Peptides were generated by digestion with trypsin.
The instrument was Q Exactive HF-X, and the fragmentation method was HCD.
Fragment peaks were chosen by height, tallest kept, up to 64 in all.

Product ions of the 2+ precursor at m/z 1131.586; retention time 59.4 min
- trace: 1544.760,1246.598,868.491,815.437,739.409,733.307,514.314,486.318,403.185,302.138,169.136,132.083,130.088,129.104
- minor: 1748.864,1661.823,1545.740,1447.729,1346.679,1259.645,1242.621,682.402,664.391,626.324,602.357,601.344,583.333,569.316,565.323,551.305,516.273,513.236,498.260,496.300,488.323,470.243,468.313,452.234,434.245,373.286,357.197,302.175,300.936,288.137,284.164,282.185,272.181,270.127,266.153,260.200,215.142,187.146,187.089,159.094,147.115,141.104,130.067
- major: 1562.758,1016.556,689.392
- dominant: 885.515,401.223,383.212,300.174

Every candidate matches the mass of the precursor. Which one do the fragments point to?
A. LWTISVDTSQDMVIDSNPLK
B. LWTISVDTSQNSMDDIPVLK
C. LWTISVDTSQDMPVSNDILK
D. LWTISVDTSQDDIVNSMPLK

Option C.

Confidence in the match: confident, 99%
Peak identities: 885.52 is y8 | 401.22 is b3 | 383.21 is b3-H2O | 300.17 is b2 | 689.39 is y6 | 1562.76 is y14 | 1016.56 is y9 | 1346.68 is y12 | 284.16 is internal-PVS | 496.30 is b4-H2O | 1447.73 is y13 | 1748.86 is y16 | 272.18 is a2 | 260.20 is y2 | 187.15 is internal-TI-CO | 513.24 is internal-PVSND | 602.36 is y5 | 159.09 is W immonium | 1661.82 is y15 | 1259.65 is y11 | 583.33 is b5-H2O | 302.18 is internal-TIS | 215.14 is internal-TI | 682.40 is b6-H2O | 147.12 is y1 | 266.15 is internal-PVS-H2O | 1242.62 is y11-NH3 | 626.32 is internal-PVSNDI | 270.13 is internal-WT-H2O | 373.29 is y3 | 601.34 is b5 | 1545.74 is y14-NH3 | 288.14 is internal-WT | 302.14 is internal-SVD | 868.49 is y8-NH3 | 129.10 is y1-H2O | 815.44 is b7 | 130.09 is y1-NH3 | 514.31 is b4 | 403.19 is internal-SVDT